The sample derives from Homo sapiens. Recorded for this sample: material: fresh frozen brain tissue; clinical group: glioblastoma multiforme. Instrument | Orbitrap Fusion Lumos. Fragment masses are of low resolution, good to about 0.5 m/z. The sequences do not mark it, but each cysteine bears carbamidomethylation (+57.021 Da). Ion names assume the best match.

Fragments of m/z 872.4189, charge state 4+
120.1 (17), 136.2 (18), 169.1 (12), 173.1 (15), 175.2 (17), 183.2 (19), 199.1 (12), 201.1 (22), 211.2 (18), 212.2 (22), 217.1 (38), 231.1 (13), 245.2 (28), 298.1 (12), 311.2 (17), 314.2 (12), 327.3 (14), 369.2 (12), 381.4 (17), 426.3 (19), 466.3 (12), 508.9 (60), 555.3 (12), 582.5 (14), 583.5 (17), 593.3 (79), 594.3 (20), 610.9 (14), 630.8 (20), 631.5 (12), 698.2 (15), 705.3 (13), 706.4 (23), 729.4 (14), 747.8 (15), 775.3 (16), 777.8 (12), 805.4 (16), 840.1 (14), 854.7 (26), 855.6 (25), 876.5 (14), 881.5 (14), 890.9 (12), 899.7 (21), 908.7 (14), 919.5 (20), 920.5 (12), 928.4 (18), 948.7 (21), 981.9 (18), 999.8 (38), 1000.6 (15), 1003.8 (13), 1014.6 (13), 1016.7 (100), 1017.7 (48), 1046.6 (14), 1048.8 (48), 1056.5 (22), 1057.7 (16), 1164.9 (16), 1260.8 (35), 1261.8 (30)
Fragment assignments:
381.4,y3 +FSK
593.3,y5 +PD
706.4,y6 +L
805.4,y7 +V
919.5,y8 +N
1016.7,y9 +P
508.9,y9²⁺
582.5,y10²⁺ +F
1260.8,y11 +P
630.8,y11²⁺
881.5,y16²⁺
201.1,b2 +SL
217.1,y2-NH3
183.2,b2-H2O
327.3,b4-H2O
426.3,b5-H2O
908.7,b20-H3PO4²⁺
173.1,a2
120.1,imm. F
594.3,y5 M+1
920.5,y8 M+1
1017.7,y9 M+1
1261.8,y11 M+1
Leading candidate: SLGSVSPSSSGFSS(ph)PHSGSTISIPFPNVLPDFSK
Confidence: 0.25
Other contenders: SLGSVS(ph)PSSSGFSSPHSGSTISIPFPNVLPDFSK 0.20; SLGSVSPS(ph)SSGFSSPHSGSTISIPFPNVLPDFSK 0.10; SLGSVSPSSS(ph)GFSSPHSGSTISIPFPNVLPDFSK 0.05
Precursor neutral mass: 3485.646 Da